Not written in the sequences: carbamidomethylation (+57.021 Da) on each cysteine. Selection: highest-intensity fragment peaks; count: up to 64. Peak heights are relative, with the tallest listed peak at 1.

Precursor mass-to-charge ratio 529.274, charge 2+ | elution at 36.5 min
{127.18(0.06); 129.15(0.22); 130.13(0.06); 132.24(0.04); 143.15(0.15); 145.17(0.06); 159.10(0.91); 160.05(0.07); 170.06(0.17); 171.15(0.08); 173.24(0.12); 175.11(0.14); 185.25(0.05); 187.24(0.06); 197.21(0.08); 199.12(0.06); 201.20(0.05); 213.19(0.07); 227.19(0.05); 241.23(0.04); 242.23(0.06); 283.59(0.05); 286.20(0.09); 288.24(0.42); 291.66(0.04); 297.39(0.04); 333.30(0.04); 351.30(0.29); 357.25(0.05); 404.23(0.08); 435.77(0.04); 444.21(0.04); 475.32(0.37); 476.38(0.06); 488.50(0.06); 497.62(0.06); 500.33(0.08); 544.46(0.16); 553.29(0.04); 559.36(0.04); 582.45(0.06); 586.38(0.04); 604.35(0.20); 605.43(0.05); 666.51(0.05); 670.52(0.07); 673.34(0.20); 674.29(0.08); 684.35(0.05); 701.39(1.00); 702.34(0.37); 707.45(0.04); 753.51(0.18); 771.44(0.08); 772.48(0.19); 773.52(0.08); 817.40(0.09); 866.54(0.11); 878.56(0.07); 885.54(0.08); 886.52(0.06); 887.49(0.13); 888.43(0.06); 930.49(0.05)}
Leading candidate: AVWPEAASAR - 0.99
Mods: none
Theoretical neutral mass: 1056.5352 Da
Residues whose order the peaks leave open: A1-V2, S8-A9
Explained peaks: 143.15: a2 | 159.10: imm(W) | 171.15: b2 | 175.11: y1 | 333.30: y3 | 351.30: y7++ | 357.25: b3 | 404.23: y4 | 444.21: y8++ | 475.32: y5 | 476.38: y5 isotope | 586.38: y6-H2O | 604.35: y6 | 605.43: y6 isotope | 684.35: y7-NH3 | 701.39: y7 | 702.34: y7 isotope | 707.45: b7-H2O | 887.49: y8 | 888.43: y8 isotope

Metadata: The sample was digested using trypsin. Tandem mass spectra were obtained on Orbitrap Fusion by means of HCD fragmentation. Fragment m/z values are accurate only to about 0.5.